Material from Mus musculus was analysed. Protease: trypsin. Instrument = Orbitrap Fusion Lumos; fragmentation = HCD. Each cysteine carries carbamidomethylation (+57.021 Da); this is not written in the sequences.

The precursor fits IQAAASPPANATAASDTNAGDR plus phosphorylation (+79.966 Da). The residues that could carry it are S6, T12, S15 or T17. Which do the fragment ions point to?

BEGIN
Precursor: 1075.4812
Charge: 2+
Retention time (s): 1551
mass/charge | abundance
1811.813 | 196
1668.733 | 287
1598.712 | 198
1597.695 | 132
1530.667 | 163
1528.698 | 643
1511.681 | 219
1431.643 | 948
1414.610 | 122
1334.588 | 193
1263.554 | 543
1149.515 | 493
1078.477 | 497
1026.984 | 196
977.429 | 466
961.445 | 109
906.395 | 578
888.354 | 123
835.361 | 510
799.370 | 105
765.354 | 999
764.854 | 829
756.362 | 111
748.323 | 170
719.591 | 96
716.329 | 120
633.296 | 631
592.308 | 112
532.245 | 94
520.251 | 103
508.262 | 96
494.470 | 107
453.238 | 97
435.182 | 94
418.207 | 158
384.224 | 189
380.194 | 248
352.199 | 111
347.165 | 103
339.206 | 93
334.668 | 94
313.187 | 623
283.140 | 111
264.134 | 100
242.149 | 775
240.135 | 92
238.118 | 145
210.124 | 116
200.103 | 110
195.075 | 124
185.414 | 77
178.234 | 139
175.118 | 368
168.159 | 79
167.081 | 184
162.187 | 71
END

Modification site S6, peptide IQAAAS(+79.97)PPANATAASDTNAGDR. Compatible with y16^2+ at 764.854, y15 at 1431.643 and y16 at 1528.698: S6. Not compatible: T12. The ions y16^2+ at 764.854, y15 at 1431.643 and y16 at 1528.698 fit S6 and not S15. When tested against y16^2+ at 764.854, y15 at 1431.643 and y16 at 1528.698, the placement at S6 holds and the placement at T17 does not.

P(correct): 99%
Peak annotations: 765.354 (y16^2+ iso1), 1431.643 (y15), 764.854 (y16^2+), 242.149 (b2), 1528.698 (y16), 633.296 (y6), 313.187 (b3), 906.395 (y9), 1263.554 (y13), 835.361 (y8), 1078.477 (y11), 1149.515 (y12), 977.429 (y10), 175.118 (y1), 380.194 (int PPAN), 1511.681 (y16-NH3), 1334.588 (y14), 384.224 (b4), 748.323 (y7), 418.207 (y4), 1414.610 (y15-NH3), 716.329 (y15^2+), 283.140 (int PAN), 200.103 (int QA), 799.370 (y17-H3PO4^2+), 347.165 (y3), 532.245 (y5)